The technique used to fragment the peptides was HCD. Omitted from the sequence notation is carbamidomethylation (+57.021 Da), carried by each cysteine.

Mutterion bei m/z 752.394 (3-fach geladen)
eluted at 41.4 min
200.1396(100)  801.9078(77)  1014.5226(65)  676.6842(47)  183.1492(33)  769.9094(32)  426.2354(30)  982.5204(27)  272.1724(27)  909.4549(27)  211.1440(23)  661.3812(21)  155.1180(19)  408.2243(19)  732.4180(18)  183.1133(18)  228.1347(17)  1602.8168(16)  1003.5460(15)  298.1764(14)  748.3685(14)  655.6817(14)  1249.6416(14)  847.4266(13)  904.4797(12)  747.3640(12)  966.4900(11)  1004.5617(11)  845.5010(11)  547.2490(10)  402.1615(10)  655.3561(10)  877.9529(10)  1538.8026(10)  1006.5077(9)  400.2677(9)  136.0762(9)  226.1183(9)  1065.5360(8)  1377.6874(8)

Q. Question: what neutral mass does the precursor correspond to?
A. Evaluating 3 × (m/z − 1.00728) gives 2254.160 Da.

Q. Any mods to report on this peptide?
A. Yes. Mods: oxidation on M13.

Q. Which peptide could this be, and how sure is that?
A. NIPLSQPQQGEAM(+15.99)LANFKPR
Certainty: confident

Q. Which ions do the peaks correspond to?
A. 200.1396 (a2+) | 801.9078 (y14++) | 1014.5226 (y18++) | 676.6842 (y18+++) | 183.1492 (internal-IP-CO) | 769.9094 (y14-CH4SO++) | 426.2354 (internal-PLSQ) | 982.5204 (y18-CH4SO++) | 272.1724 (y2+) | 909.4549 (y16++) | 211.1440 (internal-IP) | 661.3812 (y5+) | 732.4180 (y6+) | 228.1347 (b2+) | 1602.8168 (y14+) | 298.1764 (internal-PLS) | 1249.6416 (y11+) | 845.5010 (y7+) | 1538.8026 (y14-CH4SO+) | 400.2677 (y3+) | 226.1183 (internal-QP) | 1377.6874 (y12+)